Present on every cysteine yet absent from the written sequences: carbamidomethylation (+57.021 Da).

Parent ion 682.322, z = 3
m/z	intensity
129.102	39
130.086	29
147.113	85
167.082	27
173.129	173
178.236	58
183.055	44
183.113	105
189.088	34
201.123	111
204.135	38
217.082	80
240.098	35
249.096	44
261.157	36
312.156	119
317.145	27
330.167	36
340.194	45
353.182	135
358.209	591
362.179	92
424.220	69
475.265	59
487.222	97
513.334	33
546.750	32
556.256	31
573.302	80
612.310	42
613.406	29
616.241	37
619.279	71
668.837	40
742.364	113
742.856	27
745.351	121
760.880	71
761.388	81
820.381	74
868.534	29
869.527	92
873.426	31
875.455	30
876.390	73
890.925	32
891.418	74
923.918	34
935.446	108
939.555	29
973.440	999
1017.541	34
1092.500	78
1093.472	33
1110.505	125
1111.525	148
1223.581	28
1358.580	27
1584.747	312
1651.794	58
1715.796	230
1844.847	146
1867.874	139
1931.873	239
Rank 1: LSEMTM(ox)LLHPMGDSQPGGK 0.90; LSEM(ox)TMLLHPMGDSQPGGK 0.05
Calculated monoisotopic mass: 2043.9428 Da | Bond coverage: 16 of 18 | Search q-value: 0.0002 | Source protein: Chromatin complexes subunit BAP18-like (LOC113499143, A0A7E5W4W6) | Residues: 22-40 | Neutral mass: 2043.944 Da | Residues the ladder does not order: G12-D13, S14-Q15
Identified fragments (best match):
mz,ion
973.440,y10
358.209,y4
1584.747,y15
1931.873,y18
1715.796,y16
173.129,a2
1844.847,y17
1867.874,y18-CH4SO
1110.505,y11
745.351,y8
312.156,b3-H2O
742.364,y14^2+
201.123,b2
935.446,b8
183.113,b2-H2O
487.222,y10^2+
147.113,y1
217.082,int. SE
573.302,y6
1092.500,y11-H2O
876.390,y9
1651.794,y16-CH4SO
668.837,y13^2+
129.102,y1-H2O
204.135,y2
616.241,int. PMGDSQ
261.157,y3
330.167,b3
189.088,int. SE-CO
1093.472,y11-NH3
546.750,y11-H2O^2+
130.086,y1-NH3
1223.581,y12

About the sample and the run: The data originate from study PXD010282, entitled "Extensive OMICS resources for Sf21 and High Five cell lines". The study covers Spodoptera frugiperda and Trichoplusia ni. Sample conditions: strain: High Five; material: cells; extract: tryptic peptides, high pH reversed-phase prefractionated; method: MaxQuant Andromeda peak list, HCD FTMS. Enzyme: trypsin. Fragment m/z values are singly charged equivalents where a charge could be assigned, and as recorded otherwise.